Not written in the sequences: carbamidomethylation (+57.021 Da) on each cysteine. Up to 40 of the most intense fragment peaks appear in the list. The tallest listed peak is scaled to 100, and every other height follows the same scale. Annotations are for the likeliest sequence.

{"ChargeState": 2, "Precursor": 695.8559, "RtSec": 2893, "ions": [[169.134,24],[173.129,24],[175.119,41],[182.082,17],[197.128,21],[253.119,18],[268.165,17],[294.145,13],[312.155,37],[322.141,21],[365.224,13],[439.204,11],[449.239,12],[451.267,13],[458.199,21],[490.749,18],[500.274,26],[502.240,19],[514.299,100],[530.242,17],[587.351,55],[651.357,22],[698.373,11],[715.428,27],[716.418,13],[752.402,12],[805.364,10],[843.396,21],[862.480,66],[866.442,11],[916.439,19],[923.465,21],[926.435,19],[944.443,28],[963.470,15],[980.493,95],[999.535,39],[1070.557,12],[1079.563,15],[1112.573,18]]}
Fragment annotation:
  175.119 y1 +R
  514.299 y4 +PLE
  651.357 y5 +H
  752.402 y6 +T
  866.442 y7 +N
  923.465 y8 +G
  980.493 y9 +G
  490.749 y9 2+
  1079.563 y10 +V
  312.155 b3 +[Gln->pyro-Glu]-QVT
  439.204 b9 2+
  963.470 y9-NH3
  294.145 b3-H2O
ID: [Gln->pyro-Glu]-QVTVGGNTHPLER
Chance of being right: 99%
Runners-up: none close
Elemental formula: C59H95N19O20 | Calculated mass: 1389.7001 Da | Precursor error: -2.0 ppm | Bonds covered: 8 of 12 | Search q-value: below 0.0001 | Observed mass: 1389.697 Da

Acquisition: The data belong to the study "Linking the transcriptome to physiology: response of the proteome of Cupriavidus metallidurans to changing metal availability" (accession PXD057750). Sample from Cupriavidus metallidurans CH34. Conditions of this sample: medium: Tris-buffered mineral salt medium with sodium gluconate. Digested with trypsin. Tandem mass spectra were obtained on Orbitrap Exploris 480 by means of HCD fragmentation.